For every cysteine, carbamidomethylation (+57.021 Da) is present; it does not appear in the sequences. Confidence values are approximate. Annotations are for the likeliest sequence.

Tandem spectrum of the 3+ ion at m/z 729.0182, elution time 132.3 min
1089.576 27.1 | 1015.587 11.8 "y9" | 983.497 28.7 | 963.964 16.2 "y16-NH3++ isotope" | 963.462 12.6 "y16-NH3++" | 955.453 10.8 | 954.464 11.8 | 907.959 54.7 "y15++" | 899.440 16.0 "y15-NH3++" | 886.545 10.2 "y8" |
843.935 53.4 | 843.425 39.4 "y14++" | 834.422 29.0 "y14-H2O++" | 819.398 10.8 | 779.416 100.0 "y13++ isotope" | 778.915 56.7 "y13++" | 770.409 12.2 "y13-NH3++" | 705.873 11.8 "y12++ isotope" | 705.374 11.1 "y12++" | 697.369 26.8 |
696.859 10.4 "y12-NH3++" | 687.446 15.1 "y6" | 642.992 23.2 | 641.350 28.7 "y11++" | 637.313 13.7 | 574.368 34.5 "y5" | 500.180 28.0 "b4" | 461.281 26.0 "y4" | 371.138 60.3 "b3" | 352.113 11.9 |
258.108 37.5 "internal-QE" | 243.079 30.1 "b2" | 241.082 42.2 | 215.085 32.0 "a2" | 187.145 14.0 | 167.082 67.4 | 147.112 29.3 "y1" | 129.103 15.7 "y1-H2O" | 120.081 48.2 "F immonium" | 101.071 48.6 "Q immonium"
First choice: (pyro)-QMQEEFQEHEAQLLSRAK
Est. probability: 0.99
Modified residues: cyclisation to pyroglutamate on the N-terminus | Molecular formula: C93H145N27O32S | Monoisotopic mass: 2184.0270 Da | Precursor mass error: +2.7 ppm | Intensity explained: 71% | From protein: Mitochondrial ubiquitin ligase activator of NFKB 1 (MUL1, Q969V5) | Protein positions: 274-291 | Residues whose order the peaks leave open: Q1-M2, E8-H9, A11-Q12, S15-A17

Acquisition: The sample was sourced from Homo sapiens. Enzyme: trypsin. Fragmentation | HCD.